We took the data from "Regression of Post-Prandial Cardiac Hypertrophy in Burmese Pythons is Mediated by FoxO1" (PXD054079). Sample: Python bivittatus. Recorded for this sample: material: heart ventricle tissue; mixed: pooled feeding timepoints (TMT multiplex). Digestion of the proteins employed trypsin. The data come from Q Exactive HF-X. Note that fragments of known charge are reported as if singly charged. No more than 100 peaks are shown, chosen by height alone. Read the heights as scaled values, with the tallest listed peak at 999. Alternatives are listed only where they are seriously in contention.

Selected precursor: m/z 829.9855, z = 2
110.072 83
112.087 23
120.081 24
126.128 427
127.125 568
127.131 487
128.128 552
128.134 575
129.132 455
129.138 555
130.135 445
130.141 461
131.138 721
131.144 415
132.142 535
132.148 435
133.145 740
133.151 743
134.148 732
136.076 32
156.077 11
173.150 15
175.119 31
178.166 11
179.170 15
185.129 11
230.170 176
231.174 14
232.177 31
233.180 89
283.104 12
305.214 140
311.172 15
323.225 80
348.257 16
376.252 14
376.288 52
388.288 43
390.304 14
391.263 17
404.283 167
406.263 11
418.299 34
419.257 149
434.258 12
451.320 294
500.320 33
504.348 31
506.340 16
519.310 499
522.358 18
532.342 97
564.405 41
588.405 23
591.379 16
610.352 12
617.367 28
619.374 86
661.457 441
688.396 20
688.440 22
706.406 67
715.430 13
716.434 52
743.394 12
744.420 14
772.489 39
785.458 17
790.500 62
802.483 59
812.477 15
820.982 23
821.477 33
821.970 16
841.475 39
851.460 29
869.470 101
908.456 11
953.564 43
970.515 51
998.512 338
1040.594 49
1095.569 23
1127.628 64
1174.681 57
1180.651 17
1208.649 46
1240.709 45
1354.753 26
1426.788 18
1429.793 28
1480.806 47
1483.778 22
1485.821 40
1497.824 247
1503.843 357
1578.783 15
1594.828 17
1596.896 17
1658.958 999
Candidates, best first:
  (+304.21)-NLSSYEPLK(+304.21) (99%)
Calculated monoisotopic mass: 1657.9536 Da
Precursor error: +1.7 ppm
Matched intensity: 82%
Bonds covered: 8 of 8
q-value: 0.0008
Source protein: Armadillo repeat protein deleted in velo-cardio-facial syndrome isoform X1 (ARVCF, A0A9F5MR08)
Neutral mass: 1657.956 Da
Cleavage: one end was not made by the enzyme
Order not shown by the fragments: none
Identified fragments: 1658.958 (prec); 133.151 (tag reporter); 133.145 (tag reporter); 134.148 (tag reporter); 131.138 (tag reporter); 128.134 (tag reporter); 127.125 (tag reporter); 129.138 (tag reporter); 128.128 (tag reporter); 132.142 (tag reporter); 127.131 (tag reporter); 130.141 (tag reporter); 129.132 (tag reporter); 130.135 (tag reporter); 661.457 (y3); 132.148 (tag reporter); 126.128 (tag reporter); 131.144 (tag reporter); 998.512 (b6); 451.320 (y1); 419.257 (b1); 305.214 (whole tag); 869.470 (b5); 532.342 (b2); 619.374 (b3); 706.406 (b4); 1127.628 (y7); 790.500 (y4); 970.515 (a6); 1040.594 (y6); 1208.649 (b8); 1240.709 (y8); 953.564 (y5); 564.405 (y2); 841.475 (a5); 772.489 (y4-H2O); 821.477 (prec-NH3^2+); 136.076 (immonium Y); 504.348 (a2); 851.460 (b5-H2O); 1095.569 (b7); 820.982 (prec-H2O^2+); 688.396 (b4-H2O); 391.263 (a1); 1180.651 (a8); 591.379 (a3)